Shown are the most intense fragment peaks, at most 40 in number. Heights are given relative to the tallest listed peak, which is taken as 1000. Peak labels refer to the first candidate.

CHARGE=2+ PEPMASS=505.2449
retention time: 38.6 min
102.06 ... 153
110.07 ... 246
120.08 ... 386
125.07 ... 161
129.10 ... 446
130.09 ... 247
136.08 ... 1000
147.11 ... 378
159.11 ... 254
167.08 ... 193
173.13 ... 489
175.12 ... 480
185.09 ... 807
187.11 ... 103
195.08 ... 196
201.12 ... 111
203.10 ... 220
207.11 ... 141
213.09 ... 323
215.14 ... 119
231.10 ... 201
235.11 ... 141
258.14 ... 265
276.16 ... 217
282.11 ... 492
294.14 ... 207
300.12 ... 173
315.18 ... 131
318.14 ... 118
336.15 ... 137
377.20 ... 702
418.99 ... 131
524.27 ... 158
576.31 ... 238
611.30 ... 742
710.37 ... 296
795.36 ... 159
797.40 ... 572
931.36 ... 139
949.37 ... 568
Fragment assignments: 147.11 is y1, 276.16 is y2, 377.20 is y3, 524.27 is y4, 611.30 is y5, 710.37 is y6, 797.40 is y7, 213.09 is b2, 300.12 is b3, 129.10 is y1-H2O, 130.09 is y1-NH3, 258.14 is y2-H2O, 195.08 is b2-H2O, 282.11 is b3-H2O, 185.09 is a2, 159.11 is int(SV-CO), 187.11 is int(SV), 203.10 is int(TE-CO), 207.11 is int(SF-CO), 231.10 is int(TE), 235.11 is int(SF), 318.14 is int(SFT-H2O), 336.15 is int(SFT), 102.06 is imm E, 120.08 is imm F
Suggested sequence: DPSVSFTEK [0.99]
Chemical formula: C44H68N10O17 | Theoretical neutral mass: 1008.4764 Da | Mass error: -1.1 ppm | Explained intensity: 64% | Bond coverage: 7 of 8 | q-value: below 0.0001 | Protein match: Methyl-accepting chemotaxis protein (HMPREF9195_00082, A0AA87NUZ2) | Location: 81-89 | Measured neutral mass: 1008.475 Da | Residues whose order the peaks leave open: D1-P2

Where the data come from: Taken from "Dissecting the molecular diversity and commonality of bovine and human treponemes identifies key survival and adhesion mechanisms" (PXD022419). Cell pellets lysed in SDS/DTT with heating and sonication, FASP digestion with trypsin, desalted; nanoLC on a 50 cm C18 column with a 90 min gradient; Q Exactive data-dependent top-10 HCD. Experimental condition: material: cell pellet. Digested with trypsin. What were the spectra measured on? Q Exactive.